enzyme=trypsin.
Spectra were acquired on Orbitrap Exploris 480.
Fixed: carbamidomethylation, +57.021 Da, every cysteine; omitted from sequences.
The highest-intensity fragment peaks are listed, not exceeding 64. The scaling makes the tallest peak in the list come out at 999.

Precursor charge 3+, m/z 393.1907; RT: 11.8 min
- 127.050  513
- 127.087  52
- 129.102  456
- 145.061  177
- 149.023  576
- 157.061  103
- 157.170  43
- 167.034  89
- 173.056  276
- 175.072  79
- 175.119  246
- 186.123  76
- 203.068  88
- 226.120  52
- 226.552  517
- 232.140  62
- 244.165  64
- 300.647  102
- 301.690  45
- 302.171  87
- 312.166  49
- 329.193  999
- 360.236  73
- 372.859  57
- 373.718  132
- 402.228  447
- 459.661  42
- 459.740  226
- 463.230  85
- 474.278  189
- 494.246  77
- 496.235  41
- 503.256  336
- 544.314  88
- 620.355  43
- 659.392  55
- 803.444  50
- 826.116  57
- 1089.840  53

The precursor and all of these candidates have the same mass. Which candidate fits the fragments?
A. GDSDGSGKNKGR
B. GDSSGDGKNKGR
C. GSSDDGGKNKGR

A, that is, GDSDGSGKNKGR. b and y ions matched in the spectrum: 12 for A, 9 for B and 7 for C.

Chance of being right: 99%
Marked peaks:
- 175.119: y1+
- 232.140: y2+
- 360.236: y3+
- 474.278: y4+
- 301.690: y5++
- 659.392: y6+
- 373.718: y7++
- 803.444: y8+
- 402.228: y8++
- 459.740: y9++
- 503.256: y10++
- 173.056: b2+
- 494.246: y10-H2O++
- 145.061: a2+